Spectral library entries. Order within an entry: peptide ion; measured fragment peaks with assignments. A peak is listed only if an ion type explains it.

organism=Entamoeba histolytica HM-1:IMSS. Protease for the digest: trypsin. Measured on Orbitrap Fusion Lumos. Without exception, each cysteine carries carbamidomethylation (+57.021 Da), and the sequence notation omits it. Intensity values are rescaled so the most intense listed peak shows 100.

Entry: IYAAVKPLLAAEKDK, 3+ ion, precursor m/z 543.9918
171.113 [8%] [int AV] 207.113 [8%] [int YA-CO] 228.171 [17%] [int VK] 235.108 [13%] [int YA] 242.150 [7%] [int AAV] 249.160 [77%] [a2] 262.140 [11%] [y2] 277.155 [25%] [b2] 306.145 [21%] [int YAA] 348.192 [10%] [b3]
390.232 [10%] [y3] 556.838 [19%] [y10 2+] 590.315 [14%] [y5] 661.352 [21%] [y6] 677.408 [36%] [y13 2+] 758.941 [20%] [y14 2+] 774.440 [10%] [y7] 966.558 [9%] [y9-H2O] 984.571 [100%] [y9] 1112.665 [17%] [y10]
Confidence in the match: 99%